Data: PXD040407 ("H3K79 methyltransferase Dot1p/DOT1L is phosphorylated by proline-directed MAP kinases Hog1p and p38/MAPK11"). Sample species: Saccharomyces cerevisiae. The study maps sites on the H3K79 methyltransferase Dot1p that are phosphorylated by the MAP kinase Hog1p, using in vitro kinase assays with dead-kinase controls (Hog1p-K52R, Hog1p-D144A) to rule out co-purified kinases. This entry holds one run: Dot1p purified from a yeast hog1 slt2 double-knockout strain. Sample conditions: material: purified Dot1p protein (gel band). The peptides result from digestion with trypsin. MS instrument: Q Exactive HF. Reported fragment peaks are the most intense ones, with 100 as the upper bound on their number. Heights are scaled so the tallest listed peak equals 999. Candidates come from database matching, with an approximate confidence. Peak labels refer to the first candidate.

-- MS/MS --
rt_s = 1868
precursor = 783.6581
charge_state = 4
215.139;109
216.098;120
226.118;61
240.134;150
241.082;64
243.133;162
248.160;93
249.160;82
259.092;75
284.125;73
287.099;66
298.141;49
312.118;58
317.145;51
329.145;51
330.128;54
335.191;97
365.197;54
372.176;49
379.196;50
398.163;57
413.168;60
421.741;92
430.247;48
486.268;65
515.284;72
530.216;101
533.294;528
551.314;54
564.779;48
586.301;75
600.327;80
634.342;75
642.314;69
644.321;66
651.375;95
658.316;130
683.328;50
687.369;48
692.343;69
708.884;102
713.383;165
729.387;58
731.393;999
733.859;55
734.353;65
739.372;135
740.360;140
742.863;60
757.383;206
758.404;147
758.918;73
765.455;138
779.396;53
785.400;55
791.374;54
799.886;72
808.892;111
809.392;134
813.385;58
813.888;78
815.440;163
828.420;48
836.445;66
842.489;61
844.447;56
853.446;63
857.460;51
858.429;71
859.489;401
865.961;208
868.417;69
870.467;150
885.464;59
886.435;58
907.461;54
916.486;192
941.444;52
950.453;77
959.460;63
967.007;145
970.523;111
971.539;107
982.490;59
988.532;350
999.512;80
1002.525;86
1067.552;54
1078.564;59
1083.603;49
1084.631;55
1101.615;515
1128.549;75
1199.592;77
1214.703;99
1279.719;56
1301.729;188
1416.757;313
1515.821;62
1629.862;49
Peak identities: y2 +TK (248.160) | y3 +S (335.191) | y5 +PT (533.294) | y6 +T (634.342) | y7 +P (731.393) | y8 +K (859.489) | y8 2+ (430.247) | y9 +E (988.532) | y10 +L (1101.615) | y10 2+ (551.314) | y11 +I (1214.703) | y12 +S (1301.729) | y12 2+ (651.375) | y13 +D (1416.757) | y13 2+ (708.884) | y14 +V (1515.821) | y15 +N (1629.862) | y15 2+ (815.440) | y16 2+ +T (865.961) | y17 2+ +T (916.486) | y18 2+ +T (967.007) | y19 2+ +A (1002.525) | b3 +NGD (287.099) | b5 +KD (530.216) | b6 +K (658.316) | b7 +V (757.383) | b7 2+ (379.196) | b8 +I (870.467) | b9 +E (999.512) | b10 +E (1128.549) | b10 2+ (564.779) | b11 +A (1199.592) | b15 2+ (808.892) | b16 2+ +V (858.429) | b18 2+ +DS (959.460) | y5-H2O (515.284) | y7-H2O (713.383) | y9-H2O (970.523) | y10-H2O (1083.603) | b4-NH3 (398.163) | b7-H2O (739.372) | b7-NH3 (740.360) | b8-NH3 (853.446) | b9-NH3 (982.490) | b12-NH3 2+ (642.314) | b13-H2O 2+ (692.343) | b14-H2O 2+ (742.863) | b15-H2O 2+ (799.886) | b18-H2O 2+ (950.453) | a7 (729.387) | precursor-NH3 4+ (779.396) | internal IE-CO (215.139) | internal TN (216.098) | internal EE-H2O (241.082) | internal IE (243.133) | internal EE (259.092) | internal EEA-H2O (312.118) | internal TTN (317.145) | internal NVD (329.145) | internal EEA (330.128) | internal IEE (372.176) | b15 2+ 13C (809.392)
Likeliest peptide: NGDKDKVIEEATTTNVDSILEKPTPTSTK (0.90)
PTMs: none
Molecular formula: C132H223N35O52
Calculated monoisotopic mass: 3130.5881 Da
Explained intensity: 76%
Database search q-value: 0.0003
Protein: Serine/threonine-protein kinase PTK2/STK2 (PTK2, P47116)
Taxon: Saccharomyces cerevisiae
Observed mass: 3130.603 Da
Order taken from the database: N1-D3, K4-D5, P25-T26, T28-K29